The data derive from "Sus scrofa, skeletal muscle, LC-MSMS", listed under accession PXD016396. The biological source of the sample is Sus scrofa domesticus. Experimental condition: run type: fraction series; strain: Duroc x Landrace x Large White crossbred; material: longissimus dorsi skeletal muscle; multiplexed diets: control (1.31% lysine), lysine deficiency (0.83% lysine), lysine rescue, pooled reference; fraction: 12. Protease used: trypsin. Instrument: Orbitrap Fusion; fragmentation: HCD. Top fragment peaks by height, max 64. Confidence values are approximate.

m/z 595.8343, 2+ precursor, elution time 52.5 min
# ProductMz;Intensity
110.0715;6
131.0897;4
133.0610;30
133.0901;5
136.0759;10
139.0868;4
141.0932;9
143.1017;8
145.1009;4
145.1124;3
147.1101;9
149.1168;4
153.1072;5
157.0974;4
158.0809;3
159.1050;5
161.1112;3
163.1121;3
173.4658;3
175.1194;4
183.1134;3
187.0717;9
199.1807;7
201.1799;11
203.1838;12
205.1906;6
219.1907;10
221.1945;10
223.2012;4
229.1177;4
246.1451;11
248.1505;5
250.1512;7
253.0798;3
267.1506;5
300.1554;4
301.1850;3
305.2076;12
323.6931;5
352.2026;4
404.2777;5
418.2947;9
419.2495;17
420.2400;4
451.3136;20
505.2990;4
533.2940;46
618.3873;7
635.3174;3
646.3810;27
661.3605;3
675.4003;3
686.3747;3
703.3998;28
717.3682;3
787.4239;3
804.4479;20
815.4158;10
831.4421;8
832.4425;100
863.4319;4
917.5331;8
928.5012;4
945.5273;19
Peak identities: {"y1": 133.0610, "y2": 246.1451, "b1": 419.2495, "b2": 533.2940, "b3": 646.3810, "b4": 703.3998, "b5": 832.4425, "b6": 945.5273, "y2-NH3": 229.1177, "b4-NH3": 686.3747, "b5-NH3": 815.4158, "b6-NH3": 928.5012, "a2": 505.2990, "a3": 618.3873, "a5": 804.4479, "a6": 917.5331, "int GE": 187.0717, "int LGE": 300.1554}
Suggested sequence: [+304.2054]-NNLGELIN (prob. 0.99)
Mods: an iTRAQ 8-plex tag on the N-terminus
Monoisotopic mass: 1189.6610 Da
Mass error: -5.8 ppm
Matched intensity: 57%
Cleavages seen: 7 of 7
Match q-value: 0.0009
Measured neutral mass: 1189.654 Da